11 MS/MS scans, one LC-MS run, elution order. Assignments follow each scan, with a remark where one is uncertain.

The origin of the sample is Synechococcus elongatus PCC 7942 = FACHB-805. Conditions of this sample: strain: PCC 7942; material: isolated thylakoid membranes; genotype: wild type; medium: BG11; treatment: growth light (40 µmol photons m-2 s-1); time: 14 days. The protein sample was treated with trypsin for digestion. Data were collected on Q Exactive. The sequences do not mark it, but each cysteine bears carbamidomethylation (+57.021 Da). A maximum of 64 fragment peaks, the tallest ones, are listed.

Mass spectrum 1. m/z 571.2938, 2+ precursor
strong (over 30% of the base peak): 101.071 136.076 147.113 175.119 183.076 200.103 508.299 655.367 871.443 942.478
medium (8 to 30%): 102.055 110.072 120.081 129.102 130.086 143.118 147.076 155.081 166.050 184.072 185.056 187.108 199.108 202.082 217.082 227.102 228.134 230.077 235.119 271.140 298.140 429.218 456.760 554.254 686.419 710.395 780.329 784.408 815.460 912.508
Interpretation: AQASEFPHVR, probability 95%
Calculated monoisotopic mass: 1140.5676 Da
Explained intensity: 52%
Assigned peaks:
200.103	b(2)
942.478	y(8)
508.299	y(4)
183.076	b(2)-NH3
175.119	y(1)
871.443	y(7)
655.367	y(5)
101.071	immonium Q
120.081	immonium F
235.119	int. PH
102.055	immonium E
110.072	immonium H
784.408	y(6)
217.082	int. SE
271.140	b(3)

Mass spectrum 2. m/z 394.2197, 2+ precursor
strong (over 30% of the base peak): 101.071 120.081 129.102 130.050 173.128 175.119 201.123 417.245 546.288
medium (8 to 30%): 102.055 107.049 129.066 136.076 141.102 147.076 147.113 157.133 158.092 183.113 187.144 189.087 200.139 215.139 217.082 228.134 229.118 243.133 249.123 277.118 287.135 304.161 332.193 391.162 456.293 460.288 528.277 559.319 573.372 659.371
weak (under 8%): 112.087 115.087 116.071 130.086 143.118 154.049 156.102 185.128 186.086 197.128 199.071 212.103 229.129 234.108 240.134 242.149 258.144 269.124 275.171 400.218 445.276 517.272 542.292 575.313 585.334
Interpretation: GALEIER, probability 85%; or none of these, probability 15%
Calculated monoisotopic mass: 786.4236 Da
Explained intensity: 31%
Assigned peaks:
175.119	y(1)
546.288	y(4)
417.245	y(3)
101.071	a(2)
659.371	y(5)
102.055	immonium E
129.066	b(2)
528.277	y(4)-H2O
304.161	y(2)
287.135	y(2)-NH3
158.092	y(1)-NH3
112.087	immonium R-NH3
242.149	b(3)
400.218	y(3)-NH3

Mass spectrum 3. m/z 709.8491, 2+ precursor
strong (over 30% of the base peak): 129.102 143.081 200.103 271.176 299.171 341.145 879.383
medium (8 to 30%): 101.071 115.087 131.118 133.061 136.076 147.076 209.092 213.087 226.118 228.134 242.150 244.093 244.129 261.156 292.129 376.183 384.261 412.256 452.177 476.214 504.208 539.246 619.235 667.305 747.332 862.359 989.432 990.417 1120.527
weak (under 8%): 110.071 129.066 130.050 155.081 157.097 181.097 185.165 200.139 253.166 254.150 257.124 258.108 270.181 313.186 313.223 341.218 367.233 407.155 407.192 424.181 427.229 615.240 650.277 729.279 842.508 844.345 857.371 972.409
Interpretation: none found

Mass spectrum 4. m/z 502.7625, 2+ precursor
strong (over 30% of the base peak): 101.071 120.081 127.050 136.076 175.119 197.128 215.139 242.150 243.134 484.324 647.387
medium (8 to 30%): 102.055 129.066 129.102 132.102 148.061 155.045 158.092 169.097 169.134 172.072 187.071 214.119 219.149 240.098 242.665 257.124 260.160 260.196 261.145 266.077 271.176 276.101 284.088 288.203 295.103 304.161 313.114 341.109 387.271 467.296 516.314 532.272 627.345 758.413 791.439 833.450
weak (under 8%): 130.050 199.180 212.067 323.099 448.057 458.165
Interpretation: GNGEYPVLR, probability 98%
Calculated monoisotopic mass: 1003.5087 Da
Explained intensity: 36%
Protein match: Iron deficiency-induced protein A (idiA, Q31L64)
Assigned peaks:
484.324	y(4)
175.119	y(1)
136.076	immonium Y
647.387	y(5)
172.072	b(2)
833.450	y(7)
102.055	immonium E
288.203	y(2)
155.045	b(2)-NH3
758.413	y(6)-H2O
341.109	b(4)-NH3
242.665	y(4)++
158.092	y(1)-NH3
467.296	y(4)-NH3
387.271	y(3)
271.176	y(2)-NH3
212.067	b(3)-NH3

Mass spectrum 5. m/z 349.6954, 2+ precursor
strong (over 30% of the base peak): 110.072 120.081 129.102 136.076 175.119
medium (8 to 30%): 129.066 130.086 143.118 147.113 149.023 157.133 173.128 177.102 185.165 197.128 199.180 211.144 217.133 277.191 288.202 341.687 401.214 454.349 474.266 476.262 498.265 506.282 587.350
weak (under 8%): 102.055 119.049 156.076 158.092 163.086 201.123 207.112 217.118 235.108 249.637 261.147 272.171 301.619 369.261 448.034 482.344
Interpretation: not identified

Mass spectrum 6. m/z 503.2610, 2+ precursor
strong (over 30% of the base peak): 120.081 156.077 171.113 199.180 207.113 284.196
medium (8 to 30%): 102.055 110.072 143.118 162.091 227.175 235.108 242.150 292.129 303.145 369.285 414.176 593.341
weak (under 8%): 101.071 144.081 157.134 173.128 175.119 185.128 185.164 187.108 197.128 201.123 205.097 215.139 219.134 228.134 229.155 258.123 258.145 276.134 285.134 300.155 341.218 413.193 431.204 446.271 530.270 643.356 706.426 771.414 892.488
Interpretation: unassigned

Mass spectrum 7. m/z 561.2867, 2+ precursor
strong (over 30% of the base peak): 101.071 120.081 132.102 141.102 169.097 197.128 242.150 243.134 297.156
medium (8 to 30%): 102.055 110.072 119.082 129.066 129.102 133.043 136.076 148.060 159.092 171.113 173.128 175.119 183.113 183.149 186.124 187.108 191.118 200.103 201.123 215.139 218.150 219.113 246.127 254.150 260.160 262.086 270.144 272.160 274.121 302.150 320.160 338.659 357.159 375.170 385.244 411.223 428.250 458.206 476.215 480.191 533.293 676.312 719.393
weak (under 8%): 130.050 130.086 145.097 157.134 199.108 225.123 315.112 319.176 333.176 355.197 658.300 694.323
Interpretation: none found

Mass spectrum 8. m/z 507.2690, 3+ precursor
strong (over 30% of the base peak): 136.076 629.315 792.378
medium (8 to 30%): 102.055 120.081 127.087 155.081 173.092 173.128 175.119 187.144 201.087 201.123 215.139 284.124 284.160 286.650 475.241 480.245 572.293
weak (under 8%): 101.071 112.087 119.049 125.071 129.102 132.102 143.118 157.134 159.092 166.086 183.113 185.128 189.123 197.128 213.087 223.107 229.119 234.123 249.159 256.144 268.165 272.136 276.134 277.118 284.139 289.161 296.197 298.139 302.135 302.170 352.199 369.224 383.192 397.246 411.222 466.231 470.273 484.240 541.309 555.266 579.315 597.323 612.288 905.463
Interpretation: no peptide assigned

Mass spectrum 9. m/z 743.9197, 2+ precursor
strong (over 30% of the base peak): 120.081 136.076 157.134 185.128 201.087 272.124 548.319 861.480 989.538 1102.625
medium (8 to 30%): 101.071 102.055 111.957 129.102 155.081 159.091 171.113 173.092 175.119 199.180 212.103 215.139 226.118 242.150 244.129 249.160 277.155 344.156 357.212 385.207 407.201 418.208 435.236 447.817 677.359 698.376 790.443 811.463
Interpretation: not identified

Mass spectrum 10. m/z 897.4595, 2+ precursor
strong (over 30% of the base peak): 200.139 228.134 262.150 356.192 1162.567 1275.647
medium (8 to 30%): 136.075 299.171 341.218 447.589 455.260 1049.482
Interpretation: NIAGVIIVDFIDM[+15.9949]DSR, probability 90%
Calculated monoisotopic mass: 1792.9029 Da
Explained intensity: 90%
Assigned peaks:
200.139	a(2)
228.134	b(2)
262.150	y(2)
356.192	b(4)
1275.647	y(11)-CH4SO
1162.567	y(10)-CH4SO
299.171	b(3)
1049.482	y(9)-CH4SO
455.260	b(5)
341.218	int. IAGV

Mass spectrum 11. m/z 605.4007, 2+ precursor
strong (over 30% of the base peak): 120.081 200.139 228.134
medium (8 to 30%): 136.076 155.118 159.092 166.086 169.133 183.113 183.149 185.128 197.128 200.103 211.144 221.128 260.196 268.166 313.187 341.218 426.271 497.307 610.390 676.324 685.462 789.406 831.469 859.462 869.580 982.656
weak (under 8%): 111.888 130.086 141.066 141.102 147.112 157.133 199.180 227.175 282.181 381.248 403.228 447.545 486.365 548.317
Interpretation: NLLAIAQLILK, probability 90%
Calculated monoisotopic mass: 1208.7856 Da
Explained intensity: 39%
Assigned peaks:
200.139	a(2)
228.134	b(2)
313.187	int. IAQ
341.218	b(3)
426.271	int. IAQL
685.462	y(6)
260.196	y(2)
982.656	y(9)
869.580	y(8)
130.086	y(1)-NH3
486.365	y(4)
147.112	y(1)